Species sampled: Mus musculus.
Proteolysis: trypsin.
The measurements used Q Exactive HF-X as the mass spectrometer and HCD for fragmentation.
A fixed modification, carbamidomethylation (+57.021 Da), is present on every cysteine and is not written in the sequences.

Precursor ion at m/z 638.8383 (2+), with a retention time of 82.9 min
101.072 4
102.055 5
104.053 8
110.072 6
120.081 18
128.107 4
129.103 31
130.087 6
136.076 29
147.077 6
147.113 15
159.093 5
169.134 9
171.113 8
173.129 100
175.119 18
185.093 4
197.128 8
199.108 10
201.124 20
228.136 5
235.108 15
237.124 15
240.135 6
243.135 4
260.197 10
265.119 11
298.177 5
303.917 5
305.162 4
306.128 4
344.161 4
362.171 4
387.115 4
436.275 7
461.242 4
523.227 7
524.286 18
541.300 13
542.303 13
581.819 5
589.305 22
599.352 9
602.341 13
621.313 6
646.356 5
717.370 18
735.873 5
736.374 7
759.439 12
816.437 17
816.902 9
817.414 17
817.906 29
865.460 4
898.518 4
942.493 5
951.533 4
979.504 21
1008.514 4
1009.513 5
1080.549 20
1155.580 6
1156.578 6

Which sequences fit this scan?
VPTYVDWIQR [near certain, 99%]

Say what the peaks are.
y1 175.119
y4 602.341
y5 717.370
y6 816.437
y7 979.504
y8 1080.549
y9(2+) 589.305
b2 197.128
b3 298.177
b4 461.242
b5-H2O 542.303
a2 169.134
PTY-H2O internal 344.161
PTY internal 362.171
imm(Q) 101.072
imm(Y) 136.076
imm(W) 159.093

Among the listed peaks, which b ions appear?
b2, b3 and b4.

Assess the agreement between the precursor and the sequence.
The computed m/z is 638.8379; the error is therefore +0.7 ppm.

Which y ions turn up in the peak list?
y1, y4, y5, y6, y7, y8 and y9.

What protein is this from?
Serine protease 30 (Prss30, Q9QYZ9), residues 265 to 274.